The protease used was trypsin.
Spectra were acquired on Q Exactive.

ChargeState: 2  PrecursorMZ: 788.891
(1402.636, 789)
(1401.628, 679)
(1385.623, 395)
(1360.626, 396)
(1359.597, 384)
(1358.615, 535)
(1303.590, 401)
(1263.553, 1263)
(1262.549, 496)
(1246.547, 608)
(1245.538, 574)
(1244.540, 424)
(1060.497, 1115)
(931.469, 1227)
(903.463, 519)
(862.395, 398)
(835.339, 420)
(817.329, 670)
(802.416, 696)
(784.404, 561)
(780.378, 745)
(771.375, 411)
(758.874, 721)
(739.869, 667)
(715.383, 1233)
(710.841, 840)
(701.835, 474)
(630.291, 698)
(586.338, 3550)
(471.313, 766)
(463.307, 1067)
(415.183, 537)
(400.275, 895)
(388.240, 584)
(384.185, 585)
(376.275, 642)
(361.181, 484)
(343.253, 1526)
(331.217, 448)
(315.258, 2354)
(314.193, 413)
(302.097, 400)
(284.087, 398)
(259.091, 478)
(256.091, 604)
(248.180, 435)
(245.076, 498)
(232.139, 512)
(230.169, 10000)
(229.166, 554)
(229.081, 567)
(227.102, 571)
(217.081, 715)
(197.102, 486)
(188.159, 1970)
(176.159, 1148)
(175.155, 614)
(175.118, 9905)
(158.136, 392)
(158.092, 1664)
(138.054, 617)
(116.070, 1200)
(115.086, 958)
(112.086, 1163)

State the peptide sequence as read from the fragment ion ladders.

A neutral mass of 1575.767 Da follows from the precursor at m/z 788.891 with charge 2+.

y series (read from the C-terminus; start 19.018, water plus a proton):
y1 175.118: +156.100 = R
y2 331.217: +156.099 = R
y3 388.240: +57.023 = G
y? 862.395: +474.155 = unidentified residues
Last y -> MH+ (whole peptide): 714.38 = unidentified residues

For the b series, read from the N-terminus and start from a proton (1.007):
b1 343.253: +342.246 = L/I with the terminal +229.16
b2 400.275: +57.022 = G
b3 471.313: +71.038 = A
b4 586.338: +115.025 = D
b5 715.383: +129.045 = E
b6 802.416: +87.033 = S
b8 1060.497: +258.081 = tentatively E + E
b10 1246.547: +186.050 = a gap that fits A + D, or E + G (order open)
Whole peptide (MH+, less water) minus the last b ion: 312.22 = tentatively R + R

Between the cleavages of b 1060.497 and y 388.240, by the precursor mass: 129.04 = E

Sequence with mass gaps: [+229.1629]-LGADES[258.081]EGRR. Each L may be isoleucine.

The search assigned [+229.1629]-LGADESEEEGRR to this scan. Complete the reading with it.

EE weighs 258.085, for the gap of 258.081.
The whole peptide comes to 1575.769 Da, against 1575.767 measured.

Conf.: 0.99
Fragment annotation: 230.169 -> cleaved tag, 175.118 -> y1, 586.338 -> b4, 315.258 -> a1, 158.092 -> y1-17, 343.253 -> b1, 715.383 -> b5, 112.086 -> immonium R-17, 1060.497 -> b8, 400.275 -> b2, 471.313 -> b3, 780.378 -> precursor-17^2, 217.081 -> internal-ES, 802.416 -> b6, 1246.547 -> b10, 388.240 -> y3, 784.404 -> b6-18, 245.076 -> internal-DE, 259.091 -> internal-EE, 701.835 -> b11^2, 331.217 -> y2, 314.193 -> y2-17, 862.395 -> y7, 1385.623 -> b11-17